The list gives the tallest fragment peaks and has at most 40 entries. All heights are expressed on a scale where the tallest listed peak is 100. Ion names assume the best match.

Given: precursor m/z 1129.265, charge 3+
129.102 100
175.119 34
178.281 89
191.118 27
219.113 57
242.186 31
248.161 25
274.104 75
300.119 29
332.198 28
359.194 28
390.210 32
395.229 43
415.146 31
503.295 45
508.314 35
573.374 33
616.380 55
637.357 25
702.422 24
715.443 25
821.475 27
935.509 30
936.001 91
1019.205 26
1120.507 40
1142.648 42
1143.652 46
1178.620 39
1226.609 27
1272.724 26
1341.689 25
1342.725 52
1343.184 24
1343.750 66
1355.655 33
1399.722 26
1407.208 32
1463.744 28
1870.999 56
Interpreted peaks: y2 +TK 248.161, y3 +F 395.229, y4 +I 508.314, y5 +E 637.357, y7 +AL 821.475, y10 +EDL 1178.620, y11 +Y 1341.689, y24++ 1407.208, y25++ +L 1463.744, b2 +AF 219.113, b3 +I 332.198, b5 +KL 573.374, b6 +E 702.422, b21++ 1226.609, y1-H2O 129.102, a2 191.118
Peptide call: AFIKLESLETLSAEQKQQYEDLALEIFTK - 0.90
Modified residues: none
Monoisotopic mass: 3384.7705 Da
Bond coverage: 13 of 28
Protein's organism: Mus musculus
Precursor neutral mass: 3384.773 Da
Residues the ladder does not order: A1-F2, S7-Q18, E20-D21, A23-L24, T28-K29

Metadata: The sample was sourced from Mus musculus. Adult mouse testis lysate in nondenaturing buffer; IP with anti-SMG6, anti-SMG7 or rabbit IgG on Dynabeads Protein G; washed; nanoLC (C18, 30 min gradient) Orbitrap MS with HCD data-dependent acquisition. Protease for the digest: trypsin. Instrument and fragmentation method: LTQ Orbitrap Elite, HCD.